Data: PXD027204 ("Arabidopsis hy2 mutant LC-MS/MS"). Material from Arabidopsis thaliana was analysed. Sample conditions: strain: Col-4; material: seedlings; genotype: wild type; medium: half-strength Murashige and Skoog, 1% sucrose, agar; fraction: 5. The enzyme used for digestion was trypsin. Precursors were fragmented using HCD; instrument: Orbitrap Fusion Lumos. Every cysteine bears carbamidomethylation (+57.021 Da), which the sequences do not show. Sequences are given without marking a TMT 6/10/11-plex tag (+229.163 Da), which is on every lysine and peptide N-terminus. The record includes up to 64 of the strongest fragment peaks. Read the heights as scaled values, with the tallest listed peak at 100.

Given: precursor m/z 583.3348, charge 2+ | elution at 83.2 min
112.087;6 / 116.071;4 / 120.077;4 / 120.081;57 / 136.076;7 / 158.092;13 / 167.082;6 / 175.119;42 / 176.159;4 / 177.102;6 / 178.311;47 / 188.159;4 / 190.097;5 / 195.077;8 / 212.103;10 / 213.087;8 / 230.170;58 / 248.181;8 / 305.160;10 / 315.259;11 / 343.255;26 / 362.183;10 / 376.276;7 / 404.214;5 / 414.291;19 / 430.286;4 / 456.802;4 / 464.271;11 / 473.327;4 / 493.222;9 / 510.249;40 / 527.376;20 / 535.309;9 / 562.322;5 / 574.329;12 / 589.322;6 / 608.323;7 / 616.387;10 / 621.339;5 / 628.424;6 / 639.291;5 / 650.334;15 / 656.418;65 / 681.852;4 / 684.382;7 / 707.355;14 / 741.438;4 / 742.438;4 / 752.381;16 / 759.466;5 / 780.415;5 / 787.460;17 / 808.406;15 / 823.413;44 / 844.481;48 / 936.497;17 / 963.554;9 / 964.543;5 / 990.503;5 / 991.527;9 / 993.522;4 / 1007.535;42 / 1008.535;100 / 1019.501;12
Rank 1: LALEMGFR - 99%
Molecular formula: C50[13C]4H89N12[15N]O13S; Theoretical neutral mass: 1164.6528 Da; Explained intensity: 53%; Bonds covered: 7 of 7; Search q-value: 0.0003
Ions assigned:
112.087;6 [imm R-NH3] / 116.071;4 [unassigned] / 120.077;4 [unassigned] / 120.081;57 [imm F] / 136.076;7 [unassigned] / 158.092;13 [y1-NH3] / 167.082;6 [unassigned] / 175.119;42 [y1] / 176.159;4 [unassigned] / 177.102;6 [unassigned] / 178.311;47 [unassigned] / 188.159;4 [unassigned] / 190.097;5 [unassigned] / 195.077;8 [unassigned] / 212.103;10 [unassigned] / 213.087;8 [unassigned] / 230.170;58 [tag ion] / 248.181;8 [unassigned] / 305.160;10 [y2-NH3] / 315.259;11 [a1] / 343.255;26 [b1] / 362.183;10 [y3-NH3] / 376.276;7 [unassigned] / 404.214;5 [unassigned] / 414.291;19 [b2] / 430.286;4 [unassigned] / 456.802;4 [unassigned] / 464.271;11 [unassigned] / 473.327;4 [unassigned] / 493.222;9 [y4-NH3] / 510.249;40 [y4] / 527.376;20 [b3] / 535.309;9 [unassigned] / 562.322;5 [unassigned] / 574.329;12 [p-H2O^2] / 589.322;6 [unassigned] / 608.323;7 [unassigned] / 616.387;10 [unassigned] / 621.339;5 [unassigned] / 628.424;6 [a4] / 639.291;5 [y5] / 650.334;15 [unassigned] / 656.418;65 [b4] / 681.852;4 [unassigned] / 684.382;7 [unassigned] / 707.355;14 [unassigned] / 741.438;4 [unassigned] / 742.438;4 [unassigned] / 752.381;16 [y6] / 759.466;5 [a5] / 780.415;5 [unassigned] / 787.460;17 [b5] / 808.406;15 [unassigned] / 823.413;44 [y7] / 844.481;48 [b6] / 936.497;17 [unassigned] / 963.554;9 [unassigned] / 964.543;5 [unassigned] / 990.503;5 [unassigned] / 991.527;9 [unassigned] / 993.522;4 [unassigned] / 1007.535;42 [unassigned] / 1008.535;100 [unassigned] / 1019.501;12 [unassigned]